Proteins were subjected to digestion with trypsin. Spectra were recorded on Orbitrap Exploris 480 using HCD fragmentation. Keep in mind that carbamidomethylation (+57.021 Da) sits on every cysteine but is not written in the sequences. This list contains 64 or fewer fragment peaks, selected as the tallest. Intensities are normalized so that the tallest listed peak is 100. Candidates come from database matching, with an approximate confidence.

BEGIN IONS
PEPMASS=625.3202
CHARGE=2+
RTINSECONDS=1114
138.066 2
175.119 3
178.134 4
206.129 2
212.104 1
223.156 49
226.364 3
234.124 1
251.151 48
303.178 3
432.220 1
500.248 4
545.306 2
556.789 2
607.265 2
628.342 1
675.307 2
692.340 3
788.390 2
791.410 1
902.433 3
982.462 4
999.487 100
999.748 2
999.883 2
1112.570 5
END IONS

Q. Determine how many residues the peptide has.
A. Residues: 10.

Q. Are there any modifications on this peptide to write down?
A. No, nothing to report.

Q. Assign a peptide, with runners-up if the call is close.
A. HLPNLNEEQR
Chance of being right: 0.99

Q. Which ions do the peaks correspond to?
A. 175.119 y1 | 303.178 y2 | 432.220 y3 | 675.307 y5 | 788.390 y6 | 902.433 y7 | 999.487 y8 | 500.248 y8^2 | 1112.570 y9 | 556.789 y9^2 | 251.151 b2 | 982.462 y8-17 | 223.156 a2 | 212.104 PN internal

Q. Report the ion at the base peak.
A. m/z 999.487: y8, the last 8 residues (PNLNEEQR), charge 1+.

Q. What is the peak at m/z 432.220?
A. You are looking at y3 at m/z 432.220, which corresponds to the last 3 residues (EQR), charge 1+.

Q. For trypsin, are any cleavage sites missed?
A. There are none.

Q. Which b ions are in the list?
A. b2.